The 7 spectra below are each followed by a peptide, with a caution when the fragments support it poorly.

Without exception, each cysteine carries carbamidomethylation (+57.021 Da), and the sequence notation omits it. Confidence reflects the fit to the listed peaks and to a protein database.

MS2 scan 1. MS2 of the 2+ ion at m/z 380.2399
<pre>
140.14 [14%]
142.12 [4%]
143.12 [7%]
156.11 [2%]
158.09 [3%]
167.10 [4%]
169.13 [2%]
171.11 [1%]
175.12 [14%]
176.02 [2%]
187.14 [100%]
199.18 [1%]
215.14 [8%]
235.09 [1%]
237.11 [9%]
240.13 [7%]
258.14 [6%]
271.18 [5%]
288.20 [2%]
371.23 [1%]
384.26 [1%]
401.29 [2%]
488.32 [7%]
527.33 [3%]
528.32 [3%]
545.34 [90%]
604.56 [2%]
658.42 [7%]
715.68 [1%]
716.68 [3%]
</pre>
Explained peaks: y1 +R 175.12 | y2 +L 288.20 | y3 +L 401.29 | y4 +S 488.32 | y5 +G 545.34 | y6 +L 658.42 | b2 +TL 215.14 | y1-17 158.09 | y2-17 271.18 | y3-17 384.26 | y5-18 527.33 | y5-17 528.32 | a2 187.14 | LG-28 internal 143.12 | LG internal 171.11 | LGS-18 internal 240.13 | LGS internal 258.14 | LGSL internal 371.23
Proposed sequence: TLGSLLR
Estimated confidence: 95%
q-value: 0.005

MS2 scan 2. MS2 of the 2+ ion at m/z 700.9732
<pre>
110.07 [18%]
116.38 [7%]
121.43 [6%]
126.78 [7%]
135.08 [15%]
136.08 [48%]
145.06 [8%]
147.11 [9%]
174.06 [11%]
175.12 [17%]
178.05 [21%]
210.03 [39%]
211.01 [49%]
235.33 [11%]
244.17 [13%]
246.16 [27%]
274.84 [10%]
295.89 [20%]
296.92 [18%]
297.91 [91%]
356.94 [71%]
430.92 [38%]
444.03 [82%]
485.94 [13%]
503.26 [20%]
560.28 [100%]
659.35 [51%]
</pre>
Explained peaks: nothing assigned
Proposed sequence: not identified

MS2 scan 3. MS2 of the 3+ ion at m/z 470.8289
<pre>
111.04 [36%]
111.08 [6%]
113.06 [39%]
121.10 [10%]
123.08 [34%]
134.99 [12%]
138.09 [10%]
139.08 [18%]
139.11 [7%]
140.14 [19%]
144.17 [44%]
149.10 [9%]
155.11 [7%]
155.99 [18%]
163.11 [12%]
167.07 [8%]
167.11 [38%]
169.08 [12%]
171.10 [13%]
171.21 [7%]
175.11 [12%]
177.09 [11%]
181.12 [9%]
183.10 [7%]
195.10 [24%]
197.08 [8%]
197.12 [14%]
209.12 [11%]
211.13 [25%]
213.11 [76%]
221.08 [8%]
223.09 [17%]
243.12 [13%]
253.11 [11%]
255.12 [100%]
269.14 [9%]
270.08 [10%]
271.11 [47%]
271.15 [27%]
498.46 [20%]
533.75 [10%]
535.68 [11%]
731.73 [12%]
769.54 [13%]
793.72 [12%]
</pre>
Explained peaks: nothing assigned
Proposed sequence: unidentified

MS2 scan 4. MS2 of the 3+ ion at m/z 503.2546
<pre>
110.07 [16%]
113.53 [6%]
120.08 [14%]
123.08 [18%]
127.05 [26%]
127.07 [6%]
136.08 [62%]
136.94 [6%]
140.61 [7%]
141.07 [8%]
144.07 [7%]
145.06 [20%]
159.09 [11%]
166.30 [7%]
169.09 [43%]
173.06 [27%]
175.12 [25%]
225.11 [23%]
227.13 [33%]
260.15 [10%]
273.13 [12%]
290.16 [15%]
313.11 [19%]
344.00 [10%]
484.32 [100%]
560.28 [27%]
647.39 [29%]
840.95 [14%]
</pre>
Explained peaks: nothing assigned
Proposed sequence: no peptide assigned

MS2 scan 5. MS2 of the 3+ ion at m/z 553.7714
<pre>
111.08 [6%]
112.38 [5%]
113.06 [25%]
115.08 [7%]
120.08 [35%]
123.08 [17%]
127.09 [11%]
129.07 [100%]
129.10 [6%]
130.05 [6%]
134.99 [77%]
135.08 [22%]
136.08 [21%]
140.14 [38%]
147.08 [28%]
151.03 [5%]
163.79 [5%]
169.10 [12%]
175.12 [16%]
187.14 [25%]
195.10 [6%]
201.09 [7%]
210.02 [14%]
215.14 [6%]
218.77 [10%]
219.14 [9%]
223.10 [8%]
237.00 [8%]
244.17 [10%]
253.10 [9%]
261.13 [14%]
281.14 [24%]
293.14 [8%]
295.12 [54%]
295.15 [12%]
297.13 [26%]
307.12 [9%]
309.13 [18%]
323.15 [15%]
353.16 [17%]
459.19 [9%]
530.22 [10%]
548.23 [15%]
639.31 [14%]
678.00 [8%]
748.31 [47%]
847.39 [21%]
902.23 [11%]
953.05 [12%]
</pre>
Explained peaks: nothing assigned
Proposed sequence: no peptide assigned

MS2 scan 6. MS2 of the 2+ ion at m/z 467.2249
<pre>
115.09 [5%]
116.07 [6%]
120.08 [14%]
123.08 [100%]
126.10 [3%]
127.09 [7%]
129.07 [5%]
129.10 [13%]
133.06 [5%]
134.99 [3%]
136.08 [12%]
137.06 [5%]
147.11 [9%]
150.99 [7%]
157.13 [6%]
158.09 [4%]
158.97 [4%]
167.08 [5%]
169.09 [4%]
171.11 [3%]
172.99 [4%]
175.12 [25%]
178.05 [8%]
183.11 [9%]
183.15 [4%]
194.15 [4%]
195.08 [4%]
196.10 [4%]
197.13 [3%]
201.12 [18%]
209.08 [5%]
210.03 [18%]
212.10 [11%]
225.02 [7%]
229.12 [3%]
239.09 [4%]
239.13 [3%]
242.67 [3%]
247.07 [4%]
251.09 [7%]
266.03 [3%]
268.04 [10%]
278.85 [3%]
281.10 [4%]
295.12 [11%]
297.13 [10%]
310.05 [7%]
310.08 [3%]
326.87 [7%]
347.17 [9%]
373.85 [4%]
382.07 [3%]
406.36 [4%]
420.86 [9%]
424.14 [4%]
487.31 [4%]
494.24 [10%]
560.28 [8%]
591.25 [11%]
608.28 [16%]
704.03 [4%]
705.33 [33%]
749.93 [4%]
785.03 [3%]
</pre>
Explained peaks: y1 +R 175.12 | y3 +GD 347.17 | y4 +F 494.24 | y5 +N 608.28 | y6 +P 705.33 | b2 +LD 229.12 | y1-17 158.09 | y5-17 591.25 | a2 201.12 | Imm-F 120.08
Proposed sequence: LDPNFGDR
Estimated confidence: 85%
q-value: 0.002

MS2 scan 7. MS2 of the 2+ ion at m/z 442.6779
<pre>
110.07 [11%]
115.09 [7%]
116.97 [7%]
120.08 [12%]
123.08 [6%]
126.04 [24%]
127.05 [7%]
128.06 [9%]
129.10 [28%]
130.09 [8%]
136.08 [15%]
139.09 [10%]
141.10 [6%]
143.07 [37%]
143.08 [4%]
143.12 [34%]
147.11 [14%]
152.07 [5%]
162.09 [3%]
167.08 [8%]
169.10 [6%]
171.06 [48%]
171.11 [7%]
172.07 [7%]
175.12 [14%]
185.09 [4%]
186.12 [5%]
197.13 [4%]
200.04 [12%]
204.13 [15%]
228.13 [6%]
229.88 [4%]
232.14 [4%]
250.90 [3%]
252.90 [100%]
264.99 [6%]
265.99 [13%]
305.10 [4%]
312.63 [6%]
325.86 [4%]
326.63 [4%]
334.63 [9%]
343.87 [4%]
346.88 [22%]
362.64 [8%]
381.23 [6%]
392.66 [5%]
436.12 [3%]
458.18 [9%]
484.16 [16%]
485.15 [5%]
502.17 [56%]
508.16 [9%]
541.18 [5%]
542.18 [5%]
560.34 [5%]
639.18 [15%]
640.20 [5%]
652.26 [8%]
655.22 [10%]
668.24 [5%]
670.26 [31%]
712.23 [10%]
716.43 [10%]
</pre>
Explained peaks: nothing assigned
Proposed sequence: unassigned

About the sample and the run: The sample under study is from Synechococcus elongatus PCC 7942 = FACHB-805. The study looks for two-component signaling proteins in Synechococcus elongatus PCC 7942 that may sense sugar or energy status, using a strain engineered to export sucrose (CscB-SPS). Proximity labeling with APEX2 fused to RpaA, CikB, ManS or NblS mapped the protein interactors of each factor against the parent strain without the fusion. The runs here are combined search outputs for each bait-versus-control comparison. APEX2 proximity labeling with biotin phenol and H2O2, streptavidin enrichment, SDS-PAGE, in-gel trypsin digestion; nanoLC C18 with Easy-nLC 1000, Q Exactive, top-15 DDA with HCD. The enzyme used for digestion was trypsin. Mass spectrometer used: Q Exactive. The peak lists were processed by MaxQuant, which moves fragments of known charge to their 1+ m/z.